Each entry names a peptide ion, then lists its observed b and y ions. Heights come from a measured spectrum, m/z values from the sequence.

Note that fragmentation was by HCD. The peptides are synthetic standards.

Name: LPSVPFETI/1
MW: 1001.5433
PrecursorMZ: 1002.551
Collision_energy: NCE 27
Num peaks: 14
132.102 1 y1
211.144 3 b2
233.150 2 y2
298.176 6 b3
362.192 4 y3
397.245 11 b4
494.297 2 b5
509.261 2 y4
606.313 100 y5
641.366 4 b6
705.382 7 y6
770.408 7 b7
871.456 4 b8
889.467 7 y8

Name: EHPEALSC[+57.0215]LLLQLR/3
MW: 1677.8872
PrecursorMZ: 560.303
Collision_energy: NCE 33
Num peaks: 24
175.119 14 y1
265.176 2 y4^2
267.109 10 b2
288.203 12 y2
321.719 2 y5^2
339.166 7 b6^2
382.682 3 b7^2
416.262 37 y3
458.276 1 y7^2
462.698 2 b8^2
493.204 3 b4
519.240 2 b9^2
529.346 100 y4
558.334 2 y9^2
564.241 23 b5
642.430 80 y5
677.325 22 b6
755.514 30 y6
764.357 9 b7
915.544 9 y7
924.388 22 b8
1002.576 4 y8
1037.472 17 b9
1150.556 4 b10

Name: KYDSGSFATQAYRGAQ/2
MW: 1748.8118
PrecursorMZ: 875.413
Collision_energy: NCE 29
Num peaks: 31
147.076 18 y1
218.114 3 y2
275.135 18 y3
292.166 41 b2
407.193 79 b3
431.236 26 y4
494.225 14 b4
551.246 15 b5
594.299 36 y5
638.278 23 b6
665.337 59 y6
729.834 3 y14^2
738.349 27 b13^2
766.860 11 b14^2
785.346 24 b7
793.395 56 y7
802.379 52 b15^2
811.366 26 y15^2
856.384 27 b8
894.443 100 y8
957.431 12 b9
965.480 94 y9
1085.490 9 b10
1112.548 59 y10
1156.527 11 b11
1199.580 36 y11
1256.602 50 y12
1319.590 3 b12
1343.634 58 y13
1458.661 36 y14
1621.724 3 y15

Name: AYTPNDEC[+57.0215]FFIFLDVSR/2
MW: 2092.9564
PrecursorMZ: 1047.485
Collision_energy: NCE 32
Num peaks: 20
175.119 11 y1
235.108 55 b2
262.151 22 y2
336.155 20 b3
361.219 46 y3
476.246 43 y4
589.330 37 y5
662.278 1 b6
736.399 100 y6
791.321 2 b7
849.483 49 y7
879.911 72 y14^2
930.435 18 y15^2
996.551 48 y8
1143.620 34 y9
1303.650 37 y10
1432.693 15 y11
1547.720 13 y12
1661.763 6 y13
1758.816 12 y14

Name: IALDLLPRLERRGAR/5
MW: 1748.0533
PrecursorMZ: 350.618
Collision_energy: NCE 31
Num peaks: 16
175.119 6 y1
185.128 10 b2
205.798 1 y5^3
230.143 3 y4^2
303.178 5 y3
308.194 16 y5^2
370.892 11 y9^3
408.586 11 y10^3
429.257 1 y7^2
446.281 57 y11^3
459.279 4 y4
484.623 100 y12^3
522.318 21 y13^3
525.654 1 b14^3
555.834 6 y9^2
612.376 2 y10^2

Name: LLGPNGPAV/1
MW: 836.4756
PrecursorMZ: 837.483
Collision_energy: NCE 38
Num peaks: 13
118.086 2 y1
189.123 12 y2
227.175 16 b2
284.197 14 b3
286.176 100 y3
343.198 44 y4
381.250 1 b4
457.241 6 y5
495.293 2 b5
552.314 3 b6
554.293 32 y6
611.315 25 y7
724.399 3 y8

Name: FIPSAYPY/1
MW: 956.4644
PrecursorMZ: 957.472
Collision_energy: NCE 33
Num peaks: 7
182.081 3 y1
261.160 11 b2
279.134 100 y2
442.197 30 y3
516.282 11 b5
679.345 10 b6
697.319 19 y6

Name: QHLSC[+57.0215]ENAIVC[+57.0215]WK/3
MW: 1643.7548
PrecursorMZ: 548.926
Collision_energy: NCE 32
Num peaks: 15
147.113 20 y1
266.125 10 b2
333.192 31 y2
379.209 11 b3
435.182 4 b7^2
466.241 5 b4
493.223 45 y3
592.291 100 y4
626.271 4 b5
705.375 43 y5
755.314 11 b6
776.412 20 y6
869.357 4 b7
890.455 6 y7
940.394 12 b8

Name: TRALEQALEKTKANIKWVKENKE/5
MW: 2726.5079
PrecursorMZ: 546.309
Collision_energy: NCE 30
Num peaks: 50
148.060 27 y1
258.156 11 b2
276.155 8 y2
286.164 27 b5^2
324.172 7 y5^2
329.193 23 b3
350.193 29 b6^2
354.198 3 y8^3
373.706 3 y6^2
385.711 19 b7^2
390.198 11 y3
442.277 70 b4
453.586 5 y11^3
457.265 4 b12^3
466.745 10 y7^2
480.944 4 b13^3
496.284 3 y12^3
519.241 14 y4
529.967 8 y13^3
530.793 11 y8^2
571.320 100 b5
572.665 25 y14^3
587.335 5 y9^2
599.351 10 b16^3
615.679 49 y15^3
621.346 3 b11^2
644.356 8 y10^2
647.336 19 y5
653.374 81 y16^3
661.378 5 b17^3
677.053 88 y17^3
679.875 10 y11^2
685.394 5 b12^2
694.400 5 b18^3
699.378 37 b6
719.739 15 y18^3
720.912 5 b13^2
743.922 5 y12^2
746.404 10 y6
762.753 3 y19^3
770.416 30 b7
794.446 11 y13^2
858.494 8 y14^2
883.500 5 b8
898.523 3 b16^2
923.015 5 y15^2
932.484 12 y7
979.557 1 y16^2
1012.542 4 b9
1060.579 3 y8